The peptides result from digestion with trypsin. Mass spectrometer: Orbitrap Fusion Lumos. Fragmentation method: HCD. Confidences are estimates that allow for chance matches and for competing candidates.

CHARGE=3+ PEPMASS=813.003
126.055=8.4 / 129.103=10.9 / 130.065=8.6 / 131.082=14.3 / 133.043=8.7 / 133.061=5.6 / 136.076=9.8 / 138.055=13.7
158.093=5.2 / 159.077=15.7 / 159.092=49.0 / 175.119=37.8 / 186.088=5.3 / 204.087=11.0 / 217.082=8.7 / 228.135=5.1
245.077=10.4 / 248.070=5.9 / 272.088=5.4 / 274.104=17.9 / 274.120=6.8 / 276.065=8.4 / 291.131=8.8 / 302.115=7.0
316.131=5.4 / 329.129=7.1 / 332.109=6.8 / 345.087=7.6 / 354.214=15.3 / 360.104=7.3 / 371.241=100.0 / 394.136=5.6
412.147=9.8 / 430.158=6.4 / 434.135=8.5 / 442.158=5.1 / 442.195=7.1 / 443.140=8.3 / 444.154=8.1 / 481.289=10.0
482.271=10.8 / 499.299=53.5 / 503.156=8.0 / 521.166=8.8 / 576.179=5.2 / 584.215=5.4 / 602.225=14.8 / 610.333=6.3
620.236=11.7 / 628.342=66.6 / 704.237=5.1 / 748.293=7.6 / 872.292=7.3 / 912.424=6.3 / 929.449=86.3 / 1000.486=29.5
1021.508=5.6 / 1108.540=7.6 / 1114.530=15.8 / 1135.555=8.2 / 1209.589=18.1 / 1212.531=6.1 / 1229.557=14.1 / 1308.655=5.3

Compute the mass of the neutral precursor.
Neutral mass = 3 × (m/z − 1.00728) = 2435.987 Da.

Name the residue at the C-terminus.
Arginine, R.

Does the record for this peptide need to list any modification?
Yes, it bears carbamidomethylation on C4.

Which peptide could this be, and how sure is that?
SADC[Carbamidomethyl]SVQTDDEDNADWEQPVR, probability 99%

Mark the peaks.
a2 (131.082), immonium C(cam) (133.043), y1-NH3 (158.093), b2 (159.077), immonium W (159.092), y1 (175.119), internal NA (186.088), internal TD (217.082), internal VQ (228.135), internal DE (245.077), internal C[Carbamidomethyl]S (248.070), b3 (274.104), internal DW-CO (274.120), internal DC[Carbamidomethyl] (276.065), internal DW (302.115), internal WE (316.131), internal TDD (332.109), y3-NH3 (354.214), internal DDE (360.104), y3 (371.241), internal EDNA (430.158), b4 (434.135), y4-H2O (481.289), y4-NH3 (482.271), y4 (499.299), b5-H2O (503.156), b5 (521.166), b6-H2O (602.225), y5-H2O (610.333), b6 (620.236), y5 (628.342), b7 (748.293), y7-NH3 (912.424), y7 (929.449), y8 (1000.486), y9 (1114.530), y10-NH3 (1212.531), y10 (1229.557)